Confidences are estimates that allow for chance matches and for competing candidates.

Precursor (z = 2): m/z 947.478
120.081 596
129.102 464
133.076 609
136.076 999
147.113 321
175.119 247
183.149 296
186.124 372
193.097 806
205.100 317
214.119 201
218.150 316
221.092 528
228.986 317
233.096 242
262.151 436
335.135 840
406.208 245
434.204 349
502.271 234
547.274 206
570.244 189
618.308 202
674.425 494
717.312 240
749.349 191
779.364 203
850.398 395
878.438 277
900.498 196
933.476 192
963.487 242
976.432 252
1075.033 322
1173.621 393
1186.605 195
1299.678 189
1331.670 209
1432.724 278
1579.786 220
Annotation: 120.08 -> immonium F, 129.10 -> y1-H2O, 136.08 -> immonium Y, 147.11 -> y1, 205.10 -> a2, 233.10 -> b2, 674.43 -> y6
Proposed peptide: TMYGFATN(+0.98)GYLPGIFLK
Probability: 0.35
Observed mass: 1892.941 Da

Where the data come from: Sample conditions: organism: Metallosphaera javensis; material: whole cells; treatment: none (host monoculture). Digestion enzyme: trypsin. Peptides were fragmented with HCD and the spectra were recorded on Orbitrap Exploris 480.